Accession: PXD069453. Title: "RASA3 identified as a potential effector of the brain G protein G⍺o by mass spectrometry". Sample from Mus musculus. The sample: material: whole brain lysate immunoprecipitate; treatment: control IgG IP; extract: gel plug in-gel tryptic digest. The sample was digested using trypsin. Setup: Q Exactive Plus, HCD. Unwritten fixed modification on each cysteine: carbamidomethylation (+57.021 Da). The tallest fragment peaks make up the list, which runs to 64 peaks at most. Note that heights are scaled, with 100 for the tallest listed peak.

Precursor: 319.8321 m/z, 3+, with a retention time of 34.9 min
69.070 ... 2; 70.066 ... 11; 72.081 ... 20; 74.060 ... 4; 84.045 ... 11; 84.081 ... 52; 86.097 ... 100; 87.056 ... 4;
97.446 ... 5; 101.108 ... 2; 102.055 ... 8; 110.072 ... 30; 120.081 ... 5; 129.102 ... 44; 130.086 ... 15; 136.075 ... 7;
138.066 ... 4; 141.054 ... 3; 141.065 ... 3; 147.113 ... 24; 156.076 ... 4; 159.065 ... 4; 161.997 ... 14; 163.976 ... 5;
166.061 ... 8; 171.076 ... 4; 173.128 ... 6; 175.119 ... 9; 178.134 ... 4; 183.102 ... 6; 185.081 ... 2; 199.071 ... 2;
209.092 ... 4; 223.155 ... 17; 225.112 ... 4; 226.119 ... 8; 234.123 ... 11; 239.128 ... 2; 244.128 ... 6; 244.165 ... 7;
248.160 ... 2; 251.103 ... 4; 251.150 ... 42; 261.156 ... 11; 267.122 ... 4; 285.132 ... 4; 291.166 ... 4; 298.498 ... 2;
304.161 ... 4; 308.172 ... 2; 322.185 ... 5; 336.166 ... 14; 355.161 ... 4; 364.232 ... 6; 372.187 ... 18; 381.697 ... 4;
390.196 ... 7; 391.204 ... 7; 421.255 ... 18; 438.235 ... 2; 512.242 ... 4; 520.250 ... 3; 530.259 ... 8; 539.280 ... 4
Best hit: LHIGM[Oxidation]ENK [0.99]
Modifications: oxidation on M5
Chemical formula: C40H68N12O13S
Calculated monoisotopic mass: 956.4750 Da
Share of listed intensity explained: 65%
Bonds covered: 6 of 7
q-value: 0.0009
Annotated peaks:
69.070 ... 2 unassigned; 70.066 ... 11 unassigned; 72.081 ... 20 unassigned; 74.060 ... 4 y1++; 84.045 ... 11 immonium E-H2O; 84.081 ... 52 immonium K-NH3; 86.097 ... 100 immonium L/I; 87.056 ... 4 immonium N;
97.446 ... 5 unassigned; 101.108 ... 2 immonium K; 102.055 ... 8 immonium E; 110.072 ... 30 immonium H; 120.081 ... 5 unassigned; 129.102 ... 44 y1-H2O; 130.086 ... 15 y1-NH3; 136.075 ... 7 unassigned;
138.066 ... 4 unassigned; 141.054 ... 3 unassigned; 141.065 ... 3 unassigned; 147.113 ... 24 y1; 156.076 ... 4 unassigned; 159.065 ... 4 unassigned; 161.997 ... 14 unassigned; 163.976 ... 5 unassigned;
166.061 ... 8 unassigned; 171.076 ... 4 unassigned; 173.128 ... 6 unassigned; 175.119 ... 9 unassigned; 178.134 ... 4 unassigned; 183.102 ... 6 unassigned; 185.081 ... 2 unassigned; 199.071 ... 2 unassigned;
209.092 ... 4 unassigned; 223.155 ... 17 a2; 225.112 ... 4 unassigned; 226.119 ... 8 unassigned; 234.123 ... 11 unassigned; 239.128 ... 2 unassigned; 244.128 ... 6 y2-NH3; 244.165 ... 7 unassigned;
248.160 ... 2 unassigned; 251.103 ... 4 unassigned; 251.150 ... 42 b2; 261.156 ... 11 y2; 267.122 ... 4 unassigned; 285.132 ... 4 unassigned; 291.166 ... 4 unassigned; 298.498 ... 2 prec-CH4SO+++;
304.161 ... 4 unassigned; 308.172 ... 2 internal HIG; 322.185 ... 5 unassigned; 336.166 ... 14 unassigned; 355.161 ... 4 unassigned; 364.232 ... 6 b3; 372.187 ... 18 y3-H2O; 381.697 ... 4 unassigned;
390.196 ... 7 y3; 391.204 ... 7 unassigned; 421.255 ... 18 b4; 438.235 ... 2 unassigned; 512.242 ... 4 unassigned; 520.250 ... 3 unassigned; 530.259 ... 8 y5-CH4SO; 539.280 ... 4 unassigned